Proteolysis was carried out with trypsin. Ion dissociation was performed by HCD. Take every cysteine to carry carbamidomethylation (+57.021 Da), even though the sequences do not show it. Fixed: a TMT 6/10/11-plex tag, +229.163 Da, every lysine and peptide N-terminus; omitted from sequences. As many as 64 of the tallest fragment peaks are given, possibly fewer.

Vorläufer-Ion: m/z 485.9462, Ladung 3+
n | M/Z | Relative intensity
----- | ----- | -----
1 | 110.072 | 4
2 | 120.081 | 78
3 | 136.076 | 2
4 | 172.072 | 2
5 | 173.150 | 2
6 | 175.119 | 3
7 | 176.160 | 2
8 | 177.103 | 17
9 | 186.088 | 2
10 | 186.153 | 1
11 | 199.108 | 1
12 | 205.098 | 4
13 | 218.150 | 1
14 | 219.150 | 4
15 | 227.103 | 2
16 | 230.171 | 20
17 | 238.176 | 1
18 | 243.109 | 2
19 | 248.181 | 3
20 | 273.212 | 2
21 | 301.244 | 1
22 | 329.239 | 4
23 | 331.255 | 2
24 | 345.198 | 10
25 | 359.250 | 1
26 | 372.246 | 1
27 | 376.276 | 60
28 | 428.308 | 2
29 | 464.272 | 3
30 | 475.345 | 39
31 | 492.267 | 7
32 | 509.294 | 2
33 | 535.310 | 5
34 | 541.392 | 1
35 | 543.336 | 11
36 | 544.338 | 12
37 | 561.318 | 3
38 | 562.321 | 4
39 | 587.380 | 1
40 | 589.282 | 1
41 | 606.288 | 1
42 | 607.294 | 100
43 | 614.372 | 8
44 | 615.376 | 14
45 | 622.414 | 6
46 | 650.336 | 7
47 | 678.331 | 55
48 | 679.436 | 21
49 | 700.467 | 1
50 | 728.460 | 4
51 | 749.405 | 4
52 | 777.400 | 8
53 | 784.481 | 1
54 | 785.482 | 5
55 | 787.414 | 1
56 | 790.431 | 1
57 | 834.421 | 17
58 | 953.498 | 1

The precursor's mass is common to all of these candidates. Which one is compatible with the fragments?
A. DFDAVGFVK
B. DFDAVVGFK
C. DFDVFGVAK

Candidate A: DFDAVGFVK. Matching the b and y ions to the spectrum gives 11 for A, 7 for B and 4 for C.

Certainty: 99%
Peak identities: 376.276 = y1+; 475.345 = y2+; 238.176 = y2++; 622.414 = y3+; 679.436 = y4+; 345.198 = b1+; 492.267 = b2+; 607.294 = b3+; 678.331 = b4+; 777.400 = b5+; 834.421 = b6+; 359.250 = y1-NH3+; 589.282 = b3-H2O+; 464.272 = a2+; 650.336 = a4+; 749.405 = a5+; 177.103 = int GF-CO; 205.098 = int GF; 120.081 = imm F; 230.171 = whole tag